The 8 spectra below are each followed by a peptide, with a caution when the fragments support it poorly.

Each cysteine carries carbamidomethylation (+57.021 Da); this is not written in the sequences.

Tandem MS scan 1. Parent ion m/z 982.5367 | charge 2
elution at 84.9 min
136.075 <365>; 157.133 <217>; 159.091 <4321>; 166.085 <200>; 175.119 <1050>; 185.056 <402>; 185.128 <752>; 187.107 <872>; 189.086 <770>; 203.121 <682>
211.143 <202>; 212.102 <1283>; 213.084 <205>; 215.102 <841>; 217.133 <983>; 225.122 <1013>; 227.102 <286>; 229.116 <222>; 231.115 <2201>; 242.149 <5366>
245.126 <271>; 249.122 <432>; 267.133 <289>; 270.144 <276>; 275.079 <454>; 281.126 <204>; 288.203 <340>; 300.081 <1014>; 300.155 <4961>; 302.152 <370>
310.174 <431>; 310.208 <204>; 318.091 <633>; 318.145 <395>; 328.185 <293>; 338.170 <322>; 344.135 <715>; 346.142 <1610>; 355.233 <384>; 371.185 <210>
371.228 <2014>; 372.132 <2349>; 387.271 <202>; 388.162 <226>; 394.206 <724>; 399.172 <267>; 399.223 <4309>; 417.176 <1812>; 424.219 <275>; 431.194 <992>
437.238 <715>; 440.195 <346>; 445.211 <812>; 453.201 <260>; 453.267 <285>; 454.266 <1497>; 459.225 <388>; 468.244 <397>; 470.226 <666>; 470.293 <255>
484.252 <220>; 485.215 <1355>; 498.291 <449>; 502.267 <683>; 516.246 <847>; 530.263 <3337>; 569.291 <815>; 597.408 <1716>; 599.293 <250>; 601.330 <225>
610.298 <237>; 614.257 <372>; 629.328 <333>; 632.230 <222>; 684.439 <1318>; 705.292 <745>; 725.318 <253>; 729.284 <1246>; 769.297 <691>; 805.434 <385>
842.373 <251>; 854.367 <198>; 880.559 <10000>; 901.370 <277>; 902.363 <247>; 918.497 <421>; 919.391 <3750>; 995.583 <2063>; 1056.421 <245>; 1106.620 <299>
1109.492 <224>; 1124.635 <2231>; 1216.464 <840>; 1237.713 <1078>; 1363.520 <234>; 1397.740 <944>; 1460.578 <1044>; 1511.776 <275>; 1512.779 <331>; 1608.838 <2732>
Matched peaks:
y1: 175.119
y2: 288.203
y3: 387.271
y5: 597.408
y6: 684.439
y8: 880.559
y9: 995.583
y9^2: 498.291
y10: 1124.635
y11: 1237.713
y12: 1397.740
y13: 1511.776
y14: 1608.838
b2: 242.149
b3: 355.233
y10-H2O: 1106.620
b2-NH3: 225.122
int(PNC): 372.132
int(NCI): 388.162
int(LPNC): 485.215
int(PNCIE): 614.257
int(PNCIED): 729.284
y13 M+1: 1512.779
Best candidate: LQLPNCIEDPVSPIVLR isolated at M+1 (fairly high, 90%)
Chemical formula: C87H147N23O26S
Share of listed intensity explained: 38%
Measured neutral mass: 1963.059 Da (M+1 peak)
Stretches of unproven order: L1-Q2, P10-V11, P13-I14

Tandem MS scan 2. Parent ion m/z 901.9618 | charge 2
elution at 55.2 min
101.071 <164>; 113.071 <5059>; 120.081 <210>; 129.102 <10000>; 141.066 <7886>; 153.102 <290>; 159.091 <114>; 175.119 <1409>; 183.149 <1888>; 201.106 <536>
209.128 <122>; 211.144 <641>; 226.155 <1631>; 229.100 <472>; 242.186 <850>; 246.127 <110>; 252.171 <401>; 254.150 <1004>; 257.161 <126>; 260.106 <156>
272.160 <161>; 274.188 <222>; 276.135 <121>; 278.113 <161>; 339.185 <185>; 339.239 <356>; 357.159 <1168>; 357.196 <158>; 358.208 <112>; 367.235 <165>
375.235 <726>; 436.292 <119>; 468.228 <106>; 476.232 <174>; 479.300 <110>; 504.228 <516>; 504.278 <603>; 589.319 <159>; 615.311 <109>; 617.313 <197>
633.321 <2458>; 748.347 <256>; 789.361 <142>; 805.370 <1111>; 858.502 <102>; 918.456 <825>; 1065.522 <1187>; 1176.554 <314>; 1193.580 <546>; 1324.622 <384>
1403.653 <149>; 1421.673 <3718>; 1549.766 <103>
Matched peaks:
y1: 175.119
y2: 274.188
y3: 375.235
y4: 504.278
y5: 633.321
y6: 748.347
y7: 805.370
y8: 918.456
y9: 1065.522
y10: 1193.580
y11: 1324.622
y12: 1421.673
y13: 1549.766
b1: 141.066
b2: 254.150
b4: 479.300
y2-NH3: 257.161
y3-NH3: 358.208
y5-H2O: 615.311
y10-NH3: 1176.554
y12-H2O: 1403.653
a1: 113.071
a2: 226.155
int(PM-CO): 201.106
int(PM): 229.100
int(IK): 242.186
int(MQ): 260.106
int(QF): 276.135
int(IKP): 339.239
int(PMQ): 357.159
int(KPM): 357.196
int(PMQF): 504.228
int(PMQFL): 617.313
immonium Q: 101.071
immonium F: 120.081
Best candidate: [Carbamyl]-PIKPMQFLGDEETVR (high, 99%)
Chemical formula: C79H127N21O25S
Error: +3.2 ppm
Share of listed intensity explained: 70%
Measured neutral mass: 1801.909 Da
Stretches of unproven order: none

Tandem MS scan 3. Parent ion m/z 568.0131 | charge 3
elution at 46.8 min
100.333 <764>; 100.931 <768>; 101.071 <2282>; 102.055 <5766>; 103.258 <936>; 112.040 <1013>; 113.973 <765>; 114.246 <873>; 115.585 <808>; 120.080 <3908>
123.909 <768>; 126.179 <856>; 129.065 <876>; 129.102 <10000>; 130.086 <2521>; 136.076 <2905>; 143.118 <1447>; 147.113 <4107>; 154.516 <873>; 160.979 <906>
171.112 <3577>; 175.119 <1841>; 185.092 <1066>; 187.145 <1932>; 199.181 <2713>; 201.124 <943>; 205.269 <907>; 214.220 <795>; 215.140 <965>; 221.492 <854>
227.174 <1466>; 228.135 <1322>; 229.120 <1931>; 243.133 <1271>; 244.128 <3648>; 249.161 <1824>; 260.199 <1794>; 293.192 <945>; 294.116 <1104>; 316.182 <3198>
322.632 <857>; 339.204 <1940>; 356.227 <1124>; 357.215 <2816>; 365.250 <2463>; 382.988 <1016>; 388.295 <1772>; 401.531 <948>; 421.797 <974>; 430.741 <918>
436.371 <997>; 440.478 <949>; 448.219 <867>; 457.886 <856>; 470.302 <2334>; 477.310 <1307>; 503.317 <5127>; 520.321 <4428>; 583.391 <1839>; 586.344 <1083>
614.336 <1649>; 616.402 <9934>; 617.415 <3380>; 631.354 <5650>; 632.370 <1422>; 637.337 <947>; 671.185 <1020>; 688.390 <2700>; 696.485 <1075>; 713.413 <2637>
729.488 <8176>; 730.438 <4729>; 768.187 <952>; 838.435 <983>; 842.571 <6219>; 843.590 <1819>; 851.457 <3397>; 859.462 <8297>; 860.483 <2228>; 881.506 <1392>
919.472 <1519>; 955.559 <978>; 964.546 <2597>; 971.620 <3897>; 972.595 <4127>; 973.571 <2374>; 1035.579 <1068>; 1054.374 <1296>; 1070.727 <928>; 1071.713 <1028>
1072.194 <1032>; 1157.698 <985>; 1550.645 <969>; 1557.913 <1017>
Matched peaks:
y1: 147.113
y2: 260.199
y3: 388.295
y4: 503.317
y5: 616.402
y6: 729.488
y6^2: 365.250
y7: 842.571
y7^2: 421.797
y8: 971.620
b3: 356.227
b5: 631.354
b5^2: 316.182
b6: 730.438
b7: 859.462
y1-H2O: 129.102
y1-NH3: 130.086
y8-H2O^2: 477.310
b3-NH3: 339.204
b5-NH3: 614.336
int(LDK): 357.215
int(LLDK): 470.302
immonium Q: 101.071
immonium E: 102.055
immonium F: 120.080
Best candidate: KLNFQVELLLDKLK isolated at M+1 (fairly high, 90%)
Chemical formula: C80H137N19O21
Share of listed intensity explained: 50%
Measured neutral mass: 1701.017 Da (M+1 peak)
Stretches of unproven order: K1-N3, F4-Q5

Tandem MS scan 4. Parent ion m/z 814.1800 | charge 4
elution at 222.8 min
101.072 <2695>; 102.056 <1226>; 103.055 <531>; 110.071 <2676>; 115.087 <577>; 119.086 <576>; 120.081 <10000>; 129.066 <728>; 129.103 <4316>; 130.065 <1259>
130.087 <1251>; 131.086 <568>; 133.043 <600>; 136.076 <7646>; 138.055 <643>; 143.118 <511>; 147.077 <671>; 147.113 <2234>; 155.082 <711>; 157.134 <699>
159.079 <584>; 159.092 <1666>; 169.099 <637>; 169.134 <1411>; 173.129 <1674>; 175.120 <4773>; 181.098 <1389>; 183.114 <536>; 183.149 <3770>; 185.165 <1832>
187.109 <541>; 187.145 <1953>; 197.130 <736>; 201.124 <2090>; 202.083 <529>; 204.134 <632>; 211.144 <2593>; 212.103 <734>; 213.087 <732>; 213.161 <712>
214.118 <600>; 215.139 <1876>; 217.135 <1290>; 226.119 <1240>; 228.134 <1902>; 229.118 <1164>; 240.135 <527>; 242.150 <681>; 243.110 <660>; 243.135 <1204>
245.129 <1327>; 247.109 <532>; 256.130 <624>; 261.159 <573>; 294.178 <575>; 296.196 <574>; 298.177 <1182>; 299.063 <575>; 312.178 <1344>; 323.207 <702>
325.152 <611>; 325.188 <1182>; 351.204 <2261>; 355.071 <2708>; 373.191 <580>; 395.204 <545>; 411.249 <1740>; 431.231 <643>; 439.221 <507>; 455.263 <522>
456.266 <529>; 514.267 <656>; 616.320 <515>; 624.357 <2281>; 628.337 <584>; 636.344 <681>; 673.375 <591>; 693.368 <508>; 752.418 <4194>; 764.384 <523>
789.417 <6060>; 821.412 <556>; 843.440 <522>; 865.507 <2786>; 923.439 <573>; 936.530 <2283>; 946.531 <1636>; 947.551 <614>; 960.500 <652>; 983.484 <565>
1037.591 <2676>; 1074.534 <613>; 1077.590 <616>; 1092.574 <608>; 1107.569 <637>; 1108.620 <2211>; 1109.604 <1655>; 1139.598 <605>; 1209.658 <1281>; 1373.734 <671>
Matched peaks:
y1: 175.120
y2: 312.178
y3: 411.249
y5: 624.357
y6: 752.418
y7: 865.507
y8: 936.530
y9: 1037.591
y10: 1108.620
y11: 1209.658
y19^2: 1092.574
a2: 147.077
int(PLS): 298.177
int(ASVH): 395.204
int(IQNV): 455.263
immonium Q: 101.072
immonium H: 110.071
immonium F: 120.081
immonium Y: 136.076
Best candidate: SSN[Deamidated]PLSLLASVHQLQGFTYTATAIQNVVHR (low, 60%); alternatively SSNPLSLLASVHQLQ[Deamidated]GFTYTATAIQNVVHR (very low, 20%)
Measured neutral mass: 3252.691 Da

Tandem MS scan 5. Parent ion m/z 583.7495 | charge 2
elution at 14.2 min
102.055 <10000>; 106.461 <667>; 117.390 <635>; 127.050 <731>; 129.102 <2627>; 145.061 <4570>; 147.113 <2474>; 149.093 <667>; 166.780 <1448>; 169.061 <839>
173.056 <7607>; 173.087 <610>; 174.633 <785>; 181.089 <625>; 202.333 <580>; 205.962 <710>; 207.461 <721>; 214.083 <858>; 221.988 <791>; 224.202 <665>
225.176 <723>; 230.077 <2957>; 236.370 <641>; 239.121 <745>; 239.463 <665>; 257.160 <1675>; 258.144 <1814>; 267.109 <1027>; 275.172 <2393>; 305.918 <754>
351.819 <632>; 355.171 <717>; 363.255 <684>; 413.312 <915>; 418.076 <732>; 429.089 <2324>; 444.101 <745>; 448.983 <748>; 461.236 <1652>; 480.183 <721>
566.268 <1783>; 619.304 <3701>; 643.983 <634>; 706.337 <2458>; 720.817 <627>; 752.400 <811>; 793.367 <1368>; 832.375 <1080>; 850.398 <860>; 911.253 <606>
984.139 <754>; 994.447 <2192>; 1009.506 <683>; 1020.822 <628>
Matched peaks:
y1: 147.113
y2: 275.172
y4: 461.236
y6: 619.304
y7: 706.337
y8: 793.367
y9: 850.398
y11: 994.447
b1: 173.056
b2: 230.077
y1-H2O: 129.102
y2-H2O: 257.160
y2-NH3: 258.144
y9-H2O: 832.375
a1: 145.061
immonium E: 102.055
Best candidate: [Carbamyl]-EGSGSSGTGEQK (high, 99%)
Chemical formula: C43H71N15O23
Error: -0.2 ppm
Share of listed intensity explained: 62%
Measured neutral mass: 1165.484 Da
Stretches of unproven order: G7-T8, G9-E10

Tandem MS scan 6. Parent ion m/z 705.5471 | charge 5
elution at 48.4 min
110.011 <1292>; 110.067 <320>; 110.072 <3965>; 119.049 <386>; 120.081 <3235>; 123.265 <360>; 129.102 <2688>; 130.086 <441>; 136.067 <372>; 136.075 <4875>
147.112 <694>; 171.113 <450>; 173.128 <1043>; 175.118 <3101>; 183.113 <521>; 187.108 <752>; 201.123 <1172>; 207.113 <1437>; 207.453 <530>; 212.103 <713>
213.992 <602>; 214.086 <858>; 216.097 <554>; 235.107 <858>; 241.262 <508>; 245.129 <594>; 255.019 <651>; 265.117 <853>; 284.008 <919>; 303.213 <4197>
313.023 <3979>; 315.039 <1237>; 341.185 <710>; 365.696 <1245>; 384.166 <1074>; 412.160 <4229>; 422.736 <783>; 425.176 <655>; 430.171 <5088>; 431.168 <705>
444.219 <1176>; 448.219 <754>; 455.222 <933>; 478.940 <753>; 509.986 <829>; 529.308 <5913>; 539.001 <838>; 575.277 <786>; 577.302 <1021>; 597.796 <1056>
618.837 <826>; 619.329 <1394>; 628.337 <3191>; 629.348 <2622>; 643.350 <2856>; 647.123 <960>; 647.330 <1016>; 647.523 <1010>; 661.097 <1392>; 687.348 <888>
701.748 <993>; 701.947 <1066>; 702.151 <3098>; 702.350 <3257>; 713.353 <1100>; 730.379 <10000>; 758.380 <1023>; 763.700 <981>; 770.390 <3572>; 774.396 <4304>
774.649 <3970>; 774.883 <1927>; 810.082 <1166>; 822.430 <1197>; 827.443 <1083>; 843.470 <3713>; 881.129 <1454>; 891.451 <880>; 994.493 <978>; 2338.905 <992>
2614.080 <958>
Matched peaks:
y1: 175.118
y2: 303.213
y4: 529.308
y5: 643.350
y6: 730.379
y6^2: 365.696
y7: 843.470
y13^2: 770.390
y15^2: 891.451
y21^3: 810.082
y28^5: 647.123
b3: 430.171
y6-NH3: 713.353
b3-H2O: 412.160
a2: 265.117
prec-H2O^5: 701.947
int(IS-CO): 173.128
int(IS-H2O): 183.113
int(IS): 201.123
int(SF-CO): 207.113
int(PN): 212.103
int(SF): 235.107
int(GDKF): 448.219
int(KN[Deamidated]PN): 455.222
immonium H: 110.072
immonium F: 120.081
immonium Y: 136.075
y28^5 M+1: 647.330
prec-H2O^5 M+1: 702.151
prec-H2O^5 M+2: 702.350
Best candidate: EYHPDKN[Deamidated]PNAGDKFKEISFAYEVLSNPEKR (low, 45%); alternatively EYHPDKNPN[Deamidated]AGDKFKEISFAYEVLSNPEKR (low, 40%)
Measured neutral mass: 3522.699 Da

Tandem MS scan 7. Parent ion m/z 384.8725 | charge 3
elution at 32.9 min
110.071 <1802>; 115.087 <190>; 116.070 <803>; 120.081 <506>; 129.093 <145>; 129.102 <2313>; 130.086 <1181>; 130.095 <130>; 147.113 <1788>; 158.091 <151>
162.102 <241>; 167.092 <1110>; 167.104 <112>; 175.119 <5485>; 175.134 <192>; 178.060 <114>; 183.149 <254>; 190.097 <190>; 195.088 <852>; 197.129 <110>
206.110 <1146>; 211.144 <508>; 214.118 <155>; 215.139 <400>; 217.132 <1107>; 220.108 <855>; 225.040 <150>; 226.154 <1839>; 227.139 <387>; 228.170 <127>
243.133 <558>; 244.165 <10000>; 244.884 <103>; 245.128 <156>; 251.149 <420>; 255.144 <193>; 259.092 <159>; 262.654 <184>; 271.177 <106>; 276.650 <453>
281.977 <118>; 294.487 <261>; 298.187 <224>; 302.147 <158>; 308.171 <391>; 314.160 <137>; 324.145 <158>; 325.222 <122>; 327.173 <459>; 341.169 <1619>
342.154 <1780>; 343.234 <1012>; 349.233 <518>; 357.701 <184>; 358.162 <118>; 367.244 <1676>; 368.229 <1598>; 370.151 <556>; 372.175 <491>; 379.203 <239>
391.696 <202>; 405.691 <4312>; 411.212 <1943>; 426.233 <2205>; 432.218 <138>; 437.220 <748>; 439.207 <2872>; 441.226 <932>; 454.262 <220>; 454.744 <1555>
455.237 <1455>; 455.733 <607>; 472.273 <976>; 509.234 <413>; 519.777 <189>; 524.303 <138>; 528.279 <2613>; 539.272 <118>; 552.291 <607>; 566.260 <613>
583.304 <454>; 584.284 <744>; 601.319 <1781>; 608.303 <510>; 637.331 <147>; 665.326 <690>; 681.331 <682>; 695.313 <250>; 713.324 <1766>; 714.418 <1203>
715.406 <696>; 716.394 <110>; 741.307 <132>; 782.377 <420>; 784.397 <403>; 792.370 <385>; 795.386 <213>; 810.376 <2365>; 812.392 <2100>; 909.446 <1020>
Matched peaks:
y1: 147.113
y2: 244.165
y3: 343.234
y4: 472.273
y5: 601.319
y6^2: 357.701
y7^2: 426.233
y8^2: 454.744
y9^2: 528.279
b2: 245.128
b3: 302.147
b4: 439.207
b4^2: 220.108
b5: 552.291
b5^2: 276.650
b6: 681.331
b6^2: 341.169
b7: 810.376
b7^2: 405.691
b8: 909.446
y1-H2O: 129.102
y1-NH3: 130.086
y2-H2O: 226.154
y2-NH3: 227.139
y3-H2O: 325.222
y4-H2O: 454.262
y5-H2O: 583.304
b7-H2O: 792.370
a2: 217.132
a4: 411.212
a7: 782.377
int(GH-CO): 167.092
int(GH): 195.088
int(VP): 197.129
int(LE-CO): 215.139
int(LE): 243.133
int(HL): 251.149
int(EE): 259.092
int(GHL): 308.171
int(FGH): 342.154
int(EEV): 358.162
int(LEE): 372.175
int(FGHL): 455.237
int(HLEE): 509.234
immonium H: 110.071
immonium F: 120.081
Best candidate: PFGHLEEVPK (high, 99%)
Chemical formula: C54H81N13O15
Error: -1.6 ppm
Share of listed intensity explained: 67%
Measured neutral mass: 1151.596 Da
Stretches of unproven order: none

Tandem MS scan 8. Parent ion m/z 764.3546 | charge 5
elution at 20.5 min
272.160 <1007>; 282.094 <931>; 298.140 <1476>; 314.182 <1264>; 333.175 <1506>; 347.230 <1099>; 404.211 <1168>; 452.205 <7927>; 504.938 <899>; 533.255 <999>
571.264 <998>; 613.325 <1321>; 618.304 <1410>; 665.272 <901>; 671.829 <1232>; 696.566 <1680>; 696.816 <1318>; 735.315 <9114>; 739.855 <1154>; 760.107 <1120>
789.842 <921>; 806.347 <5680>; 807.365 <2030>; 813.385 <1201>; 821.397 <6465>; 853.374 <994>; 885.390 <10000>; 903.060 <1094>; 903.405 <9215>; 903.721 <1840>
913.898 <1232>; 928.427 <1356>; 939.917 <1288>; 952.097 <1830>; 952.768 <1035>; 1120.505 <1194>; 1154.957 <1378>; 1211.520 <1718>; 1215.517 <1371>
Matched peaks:
y3: 333.175
y4: 404.211
y5: 533.255
y7: 735.315
y8: 806.347
y9: 903.405
y9^2: 452.205
y18^2: 939.917
b3: 314.182
b6: 613.325
b15^2: 821.397
y9-H2O: 885.390
int(PAE): 298.140
Best candidate: GKQAEVANQETKEDLPAENGETKTEESPASDEAGEK isolated at M+1 (medium, 80%); alternatively GKQAEVANQETKEDLPAEN[Deamidated]GETKTEESPASDEAGEK (very low, 5%)
Measured neutral mass: 3816.737 Da (M+1 peak)

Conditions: Derived from Homo sapiens. Digestion of the proteins employed trypsin. The peptide ions were fragmented by HCD.